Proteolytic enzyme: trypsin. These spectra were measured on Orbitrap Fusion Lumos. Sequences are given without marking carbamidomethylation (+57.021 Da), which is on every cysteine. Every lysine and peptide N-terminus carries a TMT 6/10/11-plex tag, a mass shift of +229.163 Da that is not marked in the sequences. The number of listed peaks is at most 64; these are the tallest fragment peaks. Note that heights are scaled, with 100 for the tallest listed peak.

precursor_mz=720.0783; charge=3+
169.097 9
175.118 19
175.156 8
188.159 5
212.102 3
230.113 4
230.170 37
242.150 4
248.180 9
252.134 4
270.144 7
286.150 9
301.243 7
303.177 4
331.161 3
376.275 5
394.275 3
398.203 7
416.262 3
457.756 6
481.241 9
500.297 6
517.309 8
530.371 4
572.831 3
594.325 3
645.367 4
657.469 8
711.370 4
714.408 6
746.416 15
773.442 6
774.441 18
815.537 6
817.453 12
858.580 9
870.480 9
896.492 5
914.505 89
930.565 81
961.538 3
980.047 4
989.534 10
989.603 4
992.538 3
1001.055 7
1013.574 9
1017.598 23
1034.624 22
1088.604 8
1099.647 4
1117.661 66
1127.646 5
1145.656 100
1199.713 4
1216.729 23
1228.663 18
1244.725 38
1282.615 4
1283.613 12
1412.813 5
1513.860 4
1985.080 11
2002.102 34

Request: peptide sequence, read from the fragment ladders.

The neutral mass is 2157.213 Da for the 3+ precursor at m/z 720.0783.

y series, reading in from the C-terminus, initial value water plus a proton (19.018):
y1 175.118: +156.100 = R
y2 303.177: +128.059 = Q
y3 416.262: +113.085 = L/I
y4 517.309: +101.047 = T
y5 645.367: +128.058 = Q
y6 746.416: +101.049 = T
y7 817.453: +71.037 = A
y8 914.505: +97.052 = P
y9 1013.574: +99.069 = V
y11 1228.663: +215.089 = a gap that fits N + T, or Q + S (order open)
Final y -> MH+: 929.56 = a gap (residues unknown)

Series: b; read from: N-terminus; start: a proton (1.007):
b(n) 815.537: +814.530 = a gap (residues unknown)
b(n) 930.565: +115.028 = D
b(n) 1017.598: +87.033 = S
b(n) 1145.656: +128.058 = Q
b(n) 1244.725: +99.069 = V
b(n) 1412.813: +168.088 = a gap that fits A + P (order open)
b(n) 1513.860: +101.047 = T

That gives {814.530}DSQVPATQTLQR; these steps do not settle the rest. Read L as L or I.

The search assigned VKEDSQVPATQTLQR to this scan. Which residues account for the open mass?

[TMT6plex]-VK[TMT6plex]E accounts for the 814.530 gap (calc. 814.532).
The peptide's calculated mass is 2157.216 Da.

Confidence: almost certain
Assigned peaks:
ion	m/z
y1 +R	175.118
y2 +Q	303.177
y3 +L	416.262
y4 +T	517.309
y5 +Q	645.367
y6 +T	746.416
y7 +A	817.453
y8 +P	914.505
y8^2	457.756
y9 +V	1013.574
y11 +SQ	1228.663
b3 +VKE	815.537
b4 +D	930.565
b5 +S	1017.598
b6 +Q	1145.656
b7 +V	1244.725
b9 +PA	1412.813
b10 +T	1513.860
y2-NH3	286.150
y8-H2O	896.492
b5-H2O^2	500.297
b6-H2O	1127.646
a1	301.243
a5	989.603
a6	1117.661
a7	1216.729
p-NH3^3	714.408
PA internal	169.097
TQ-H2O internal	212.102
TQ internal	230.113
LQ internal	242.150
PAT-H2O internal	252.134
PAT internal	270.144
TQT internal	331.161
PATQ internal	398.203
intact tag	230.170